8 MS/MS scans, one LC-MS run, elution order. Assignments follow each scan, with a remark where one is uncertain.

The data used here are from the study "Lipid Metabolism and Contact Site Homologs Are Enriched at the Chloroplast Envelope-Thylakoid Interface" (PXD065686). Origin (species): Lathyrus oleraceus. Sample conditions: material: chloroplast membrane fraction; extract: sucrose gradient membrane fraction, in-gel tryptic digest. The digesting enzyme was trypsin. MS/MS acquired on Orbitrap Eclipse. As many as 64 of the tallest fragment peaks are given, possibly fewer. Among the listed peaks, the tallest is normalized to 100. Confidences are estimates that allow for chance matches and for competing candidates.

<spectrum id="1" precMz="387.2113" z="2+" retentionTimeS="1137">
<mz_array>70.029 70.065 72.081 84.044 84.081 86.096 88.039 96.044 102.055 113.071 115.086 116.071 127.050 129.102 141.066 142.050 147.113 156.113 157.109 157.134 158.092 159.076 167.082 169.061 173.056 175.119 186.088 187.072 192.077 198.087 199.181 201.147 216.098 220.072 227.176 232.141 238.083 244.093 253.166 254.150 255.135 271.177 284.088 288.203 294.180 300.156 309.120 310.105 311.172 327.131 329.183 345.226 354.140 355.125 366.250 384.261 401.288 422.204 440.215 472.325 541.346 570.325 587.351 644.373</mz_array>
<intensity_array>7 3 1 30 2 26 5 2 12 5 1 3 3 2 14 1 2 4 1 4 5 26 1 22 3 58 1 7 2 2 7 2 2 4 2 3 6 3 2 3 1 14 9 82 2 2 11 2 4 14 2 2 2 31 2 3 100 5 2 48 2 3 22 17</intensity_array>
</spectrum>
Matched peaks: {"175.119": "y1 +R", "288.203": "y2 +I", "401.288": "y3 +I", "472.325": "y4 +A", "587.351": "y5 +N(deam)", "294.180": "y5(2+)", "644.373": "y6 +G", "187.072": "b2 +EG", "157.109": "y1-H2O", "158.092": "y1-NH3", "271.177": "y2-NH3", "384.261": "y3-NH3", "570.325": "y5-NH3", "169.061": "b2-H2O", "284.088": "b3-H2O", "355.125": "b4-H2O", "102.055": "a1", "159.076": "a2", "173.056": "int(GN(deam))", "199.181": "int(II-CO)", "227.176": "int(II)", "244.093": "int(GN(deam)A)", "300.156": "int(N(deam)AI)", "84.044": "immonium E-H2O", "86.096": "immonium L/I"}
Best match: EGN(deam)AIIR
Probability: 0.99
Alternatives: none found
Mods: deamidation on N3
Precursor mass error: +0.2 ppm
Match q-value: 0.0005

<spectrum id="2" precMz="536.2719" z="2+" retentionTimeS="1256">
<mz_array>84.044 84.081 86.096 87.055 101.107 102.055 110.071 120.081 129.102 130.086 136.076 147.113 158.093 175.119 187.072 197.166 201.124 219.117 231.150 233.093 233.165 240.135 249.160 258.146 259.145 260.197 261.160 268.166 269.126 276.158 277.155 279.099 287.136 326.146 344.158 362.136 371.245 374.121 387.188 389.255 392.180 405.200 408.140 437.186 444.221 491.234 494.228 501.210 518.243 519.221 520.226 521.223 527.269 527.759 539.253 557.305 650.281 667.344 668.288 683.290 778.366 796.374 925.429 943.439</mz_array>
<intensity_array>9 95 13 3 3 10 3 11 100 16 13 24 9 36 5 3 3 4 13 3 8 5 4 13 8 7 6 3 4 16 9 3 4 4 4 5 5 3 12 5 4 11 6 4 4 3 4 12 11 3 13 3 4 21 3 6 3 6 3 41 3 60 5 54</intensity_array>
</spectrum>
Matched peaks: {"147.113": "y1 +K", "276.158": "y2 +E", "405.200": "y3 +E", "520.226": "y4 +D", "683.290": "y5 +Y", "943.439": "y7 +FI", "389.255": "b3 +KFI", "667.344": "b5 +YD", "925.429": "b7 +EE", "129.102": "y1-H2O", "130.086": "y1-NH3", "258.146": "y2-H2O", "387.188": "y3-H2O", "259.145": "b2-NH3", "371.245": "b3-H2O", "778.366": "b6-H2O", "101.107": "a1", "527.269": "precursor-H2O(2+)", "527.759": "precursor-NH3(2+)", "233.165": "int(FI-CO)", "249.160": "int(IY-CO)", "261.160": "int(FI)", "277.155": "int(IY)", "279.099": "int(YD)", "374.121": "int(DEE)", "392.180": "int(IYD)", "408.140": "int(YDE)", "521.223": "int(IYDE)", "539.253": "int(FIYD)", "84.044": "immonium E-H2O", "84.081": "immonium K-NH3", "86.096": "immonium L/I", "102.055": "immonium E", "120.081": "immonium F", "136.076": "immonium Y"}
Best match: KFIYDEEK
Probability: 0.99
Alternatives: none found
Mods: none
Precursor mass error: +0.8 ppm
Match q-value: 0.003

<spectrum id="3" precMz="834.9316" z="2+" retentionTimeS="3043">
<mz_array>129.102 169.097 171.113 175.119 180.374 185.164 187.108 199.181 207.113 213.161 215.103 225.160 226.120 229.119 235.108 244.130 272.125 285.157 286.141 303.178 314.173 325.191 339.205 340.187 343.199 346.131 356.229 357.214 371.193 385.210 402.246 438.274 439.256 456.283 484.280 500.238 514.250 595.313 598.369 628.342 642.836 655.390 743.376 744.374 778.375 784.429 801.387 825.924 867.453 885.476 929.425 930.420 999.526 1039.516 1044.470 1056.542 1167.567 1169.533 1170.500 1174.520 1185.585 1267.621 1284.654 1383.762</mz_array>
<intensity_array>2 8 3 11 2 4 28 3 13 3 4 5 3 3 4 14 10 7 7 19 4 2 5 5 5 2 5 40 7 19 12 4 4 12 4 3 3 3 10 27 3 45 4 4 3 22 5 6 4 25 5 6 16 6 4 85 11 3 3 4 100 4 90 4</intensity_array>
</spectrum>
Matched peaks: {"175.119": "y1 +R", "303.178": "y2 +Q", "402.246": "y3 +V", "598.369": "y5 +PV", "655.390": "y6 +G", "784.429": "y7 +E", "885.476": "y8 +T", "999.526": "y9 +N", "1056.542": "y10 +G", "1185.585": "y11 +E", "1284.654": "y12 +V", "642.836": "y12(2+)", "171.113": "b2 +LG", "286.141": "b3 +N(deam)", "385.210": "b4 +V", "484.280": "b5 +V", "1267.621": "b13", "1039.516": "y10-NH3", "1167.567": "y11-H2O", "595.313": "b6-H2O", "357.214": "a4", "456.283": "a5", "825.924": "precursor-H2O(2+)", "187.108": "int(N(deam)V-CO)", "215.103": "int(N(deam)V)", "229.119": "int(VE)", "272.125": "int(GN(deam)V)", "314.173": "int(N(deam)VV)", "371.193": "int(GN(deam)VV)"}
Best match: LGN(deam)VVEGNTEGPVVQR
Probability: 0.98
Alternatives: none found
Mods: deamidation on N3
Precursor mass error: +0.5 ppm
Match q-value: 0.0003

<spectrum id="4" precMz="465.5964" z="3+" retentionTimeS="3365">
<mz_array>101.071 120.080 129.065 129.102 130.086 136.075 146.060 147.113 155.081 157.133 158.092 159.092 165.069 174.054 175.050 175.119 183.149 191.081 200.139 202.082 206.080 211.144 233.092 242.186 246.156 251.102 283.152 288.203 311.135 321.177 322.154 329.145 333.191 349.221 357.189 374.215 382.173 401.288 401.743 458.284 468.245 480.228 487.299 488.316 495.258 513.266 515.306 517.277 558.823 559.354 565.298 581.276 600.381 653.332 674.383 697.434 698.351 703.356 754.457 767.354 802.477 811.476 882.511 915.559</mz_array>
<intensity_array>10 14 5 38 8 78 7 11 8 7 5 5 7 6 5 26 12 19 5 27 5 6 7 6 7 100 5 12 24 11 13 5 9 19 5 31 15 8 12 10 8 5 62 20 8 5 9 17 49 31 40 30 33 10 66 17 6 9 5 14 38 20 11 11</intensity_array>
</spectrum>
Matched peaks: {"175.119": "y1 +R", "246.156": "y2 +A", "374.215": "y3 +Q", "487.299": "y4 +I", "600.381": "y5 +L", "697.434": "y6 +P", "349.221": "y6(2+)", "754.457": "y7 +G", "811.476": "y8 +G", "882.511": "y9 +A", "329.145": "b3 +Q(deam)AQ", "513.266": "b5 +AL", "698.351": "b8 +AGG", "158.092": "y1-NH3", "357.189": "y3-NH3", "311.135": "b3-H2O", "382.173": "b4-H2O", "495.258": "b5-H2O", "101.071": "immonium Q"}
Best match: Q(deam)AQALAGGPLIQAR
Probability: 0.65
Alternatives: QAQ(deam)ALAGGPLIQAR (0.30)
Too few site-determining ions to place the modification firmly.

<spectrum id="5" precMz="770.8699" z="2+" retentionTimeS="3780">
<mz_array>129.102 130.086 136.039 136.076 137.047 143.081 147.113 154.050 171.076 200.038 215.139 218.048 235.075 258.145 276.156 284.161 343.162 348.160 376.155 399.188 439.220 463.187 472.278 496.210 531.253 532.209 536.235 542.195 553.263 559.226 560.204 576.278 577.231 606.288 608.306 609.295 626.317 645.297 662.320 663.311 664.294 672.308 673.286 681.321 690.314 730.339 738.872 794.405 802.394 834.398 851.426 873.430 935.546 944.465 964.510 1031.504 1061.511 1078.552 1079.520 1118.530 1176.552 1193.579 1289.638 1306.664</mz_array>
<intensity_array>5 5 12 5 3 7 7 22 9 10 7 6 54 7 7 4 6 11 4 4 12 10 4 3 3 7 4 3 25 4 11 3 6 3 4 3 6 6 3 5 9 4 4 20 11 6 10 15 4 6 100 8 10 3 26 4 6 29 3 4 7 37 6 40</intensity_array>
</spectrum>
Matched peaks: {"147.113": "y1 +K", "276.156": "y2 +E", "439.220": "y3 +Y", "553.263": "y4 +N", "681.321": "y5 +Q", "794.405": "y6 +L", "851.426": "y7 +G", "964.510": "y8 +L", "1078.552": "y9 +N", "1193.579": "y10 +N(deam)", "1306.664": "y11 +L", "235.075": "b2 +SM(ox)", "348.160": "b3 +L", "463.187": "b4 +N(deam)", "577.231": "b5 +N", "690.314": "b6 +L", "129.102": "y1-H2O", "130.086": "y1-NH3", "258.145": "y2-H2O", "536.235": "y4-NH3", "663.311": "y5-H2O", "664.294": "y5-NH3", "834.398": "y7-NH3", "1176.552": "y10-NH3", "1289.638": "y11-NH3", "171.076": "b2-CH4SO", "284.161": "b3-CH4SO", "399.188": "b4-CH4SO", "560.204": "b5-NH3", "626.317": "b6-CH4SO", "672.308": "b6-H2O", "673.286": "b6-NH3", "662.320": "a6", "738.872": "precursor-CH4SO(2+)", "343.162": "int(LN(deam)N)", "376.155": "int(M(ox)LN(deam))", "136.076": "immonium Y"}
Best match: SM(ox)LN(deam)NLGLQNYEK
Probability: 0.99
Alternatives: none found
Mods: oxidation on M2 and deamidation on N4
Precursor mass error: +0.9 ppm
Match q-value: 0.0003
Taxon: Pisum sativum

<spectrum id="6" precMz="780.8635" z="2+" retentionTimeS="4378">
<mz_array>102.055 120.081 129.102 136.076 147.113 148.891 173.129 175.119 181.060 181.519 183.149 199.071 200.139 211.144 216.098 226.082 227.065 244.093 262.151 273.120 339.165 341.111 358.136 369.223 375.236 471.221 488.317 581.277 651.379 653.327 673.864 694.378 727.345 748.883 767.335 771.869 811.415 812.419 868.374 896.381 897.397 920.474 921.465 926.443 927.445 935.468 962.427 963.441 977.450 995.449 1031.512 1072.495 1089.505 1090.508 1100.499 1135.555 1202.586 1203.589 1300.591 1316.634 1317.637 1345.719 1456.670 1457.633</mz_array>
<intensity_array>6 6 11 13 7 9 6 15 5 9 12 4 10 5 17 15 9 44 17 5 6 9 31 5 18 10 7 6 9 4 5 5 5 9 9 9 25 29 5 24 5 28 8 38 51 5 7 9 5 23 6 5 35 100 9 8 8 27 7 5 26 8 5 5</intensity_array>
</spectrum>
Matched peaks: {"175.119": "y1 +R", "262.151": "y2 +S", "375.236": "y3 +L", "488.317": "y4 +I", "651.379": "y5 +Y", "811.415": "y6 +C(cam)", "926.443": "y7 +D", "1089.505": "y8 +Y", "1202.586": "y9 +L", "1316.634": "y10 +N", "244.093": "b2 +NE", "358.136": "b3 +N", "471.221": "b4 +L", "226.082": "b2-H2O", "227.065": "b2-NH3", "341.111": "b3-NH3", "216.098": "a2", "102.055": "immonium E", "136.076": "immonium Y", "812.419": "y6 M+1", "927.445": "y7 M+1", "1090.508": "y8 M+1", "1203.589": "y9 M+1", "1317.637": "y10 M+1"}
Best match: NENLYDC(cam)YILSR picked at isotope +1
Probability: 0.99
Alternatives: none found
Mods: carbamidomethylation on C7
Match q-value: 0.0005
Taxon: Pisum sativum

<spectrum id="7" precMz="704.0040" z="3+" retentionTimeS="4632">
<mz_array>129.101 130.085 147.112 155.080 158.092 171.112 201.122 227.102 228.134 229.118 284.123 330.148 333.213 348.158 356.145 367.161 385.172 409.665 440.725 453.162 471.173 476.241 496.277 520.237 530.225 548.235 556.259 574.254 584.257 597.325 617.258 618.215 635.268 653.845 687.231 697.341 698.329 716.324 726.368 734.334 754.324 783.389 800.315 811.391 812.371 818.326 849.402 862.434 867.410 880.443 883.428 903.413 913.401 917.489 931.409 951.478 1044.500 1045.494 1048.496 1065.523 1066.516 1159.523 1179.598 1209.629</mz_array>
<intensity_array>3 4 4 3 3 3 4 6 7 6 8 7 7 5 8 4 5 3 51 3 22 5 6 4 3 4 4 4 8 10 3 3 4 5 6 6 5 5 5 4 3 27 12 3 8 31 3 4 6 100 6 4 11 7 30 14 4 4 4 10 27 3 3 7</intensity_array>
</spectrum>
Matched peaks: {"147.112": "y1 +K", "333.213": "y3 +SV", "496.277": "y4 +Y", "597.325": "y5 +T", "726.368": "y6 +E", "783.389": "y7 +G", "880.443": "y8 +P", "440.725": "y8(2+)", "951.478": "y9 +A", "476.241": "y9(2+)", "1066.516": "y10 +N(deam)", "1179.598": "y11 +L", "201.122": "b2 +IS", "348.158": "b3 +M(ox)", "574.254": "b5 +PE", "818.326": "b7 +ED", "931.409": "b8 +L", "1044.500": "b9 +L", "1159.523": "b10 +N(deam)", "129.101": "y1-H2O", "130.085": "y1-NH3", "862.434": "y8-H2O", "1048.496": "y10-H2O", "330.148": "b3-H2O", "754.324": "b7-CH4SO", "800.315": "b7-H2O", "867.410": "b8-CH4SO", "913.401": "b8-H2O", "903.413": "a8", "698.329": "precursor-NH3(3+)", "155.080": "int(PG)", "227.102": "int(PE)", "229.118": "int(DL)", "284.123": "int(N(deam)AP)", "356.145": "int(PEE)", "385.172": "int(PGET)", "471.173": "int(PEED)", "548.235": "int(PGETY)", "584.257": "int(PEEDL)", "635.268": "int(PGETYS)", "697.341": "int(PEEDLL)", "1045.494": "b9 M+1"}
Best match: ISM(ox)PEEDLLN(deam)APGETYSVK
Probability: 0.95
Alternatives: none found
Mods: oxidation on M3 and deamidation on N10
Precursor mass error: +3.7 ppm
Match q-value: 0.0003

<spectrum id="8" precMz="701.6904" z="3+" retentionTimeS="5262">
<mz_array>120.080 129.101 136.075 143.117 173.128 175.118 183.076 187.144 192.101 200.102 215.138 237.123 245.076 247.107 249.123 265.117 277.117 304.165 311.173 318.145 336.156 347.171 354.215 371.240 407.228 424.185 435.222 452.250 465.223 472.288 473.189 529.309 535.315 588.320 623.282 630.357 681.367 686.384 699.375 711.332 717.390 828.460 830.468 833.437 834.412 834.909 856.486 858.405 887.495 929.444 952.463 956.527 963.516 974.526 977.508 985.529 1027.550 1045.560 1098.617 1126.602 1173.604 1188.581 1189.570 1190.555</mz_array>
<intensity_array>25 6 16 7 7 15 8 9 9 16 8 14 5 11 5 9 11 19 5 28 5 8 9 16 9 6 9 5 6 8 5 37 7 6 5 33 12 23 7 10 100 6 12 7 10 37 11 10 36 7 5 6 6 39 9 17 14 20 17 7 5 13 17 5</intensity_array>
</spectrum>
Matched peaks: {"175.118": "y1 +R", "371.240": "y3 +PV", "472.288": "y4 +T", "529.309": "y5 +G", "630.357": "y6 +T", "717.390": "y7 +S", "830.468": "y8 +I", "887.495": "y9 +G", "974.526": "y10 +S", "1045.560": "y11 +A", "1173.604": "y12 +Q", "834.412": "y16(2+)", "265.117": "b2 +YT", "336.156": "b3 +A", "435.222": "b4 +V", "711.332": "b6 +FE", "858.405": "b7 +F", "929.444": "b8 +A", "354.215": "y3-NH3", "699.375": "y7-H2O", "407.228": "y8-NH3(2+)", "956.527": "y10-H2O", "1027.550": "y11-H2O", "247.107": "b2-H2O", "318.145": "b3-H2O", "237.123": "a2", "200.102": "int(AQ)", "249.123": "int(FE-CO)", "277.117": "int(FE)", "347.171": "int(FAQ)", "424.185": "int(FEF)", "120.080": "immonium F", "136.075": "immonium Y", "834.909": "y16(2+) M+1"}
Best match: YTAVFEFAQASGISTGTPVR picked at isotope +1
Probability: 0.99
Alternatives: none found
Mods: none
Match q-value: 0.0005
Taxon: Pisum sativum